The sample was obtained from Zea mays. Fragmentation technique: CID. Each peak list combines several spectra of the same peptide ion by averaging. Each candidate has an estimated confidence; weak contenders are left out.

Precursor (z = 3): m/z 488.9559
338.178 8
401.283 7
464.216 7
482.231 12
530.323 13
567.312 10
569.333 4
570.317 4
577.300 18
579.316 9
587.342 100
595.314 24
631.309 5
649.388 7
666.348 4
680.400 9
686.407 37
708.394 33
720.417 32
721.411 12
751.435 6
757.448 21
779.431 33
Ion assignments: [(338.178, "b3"), (401.283, "y3"), (464.216, "b5-18"), (482.231, "b5"), (530.323, "y4"), (567.312, "a6"), (569.333, "y5-18"), (570.317, "y5-17"), (577.300, "b6-18"), (587.342, "y5"), (595.314, "b6"), (680.400, "y13-18^2+"), (686.407, "y6"), (708.394, "b7"), (751.435, "a8"), (757.448, "y7"), (779.431, "b8")]
Proposed peptides:
  SIHGSLLAVGELLR	confident
Mods: none
Order taken from the database: S1-H3, G4-S5, L12-R14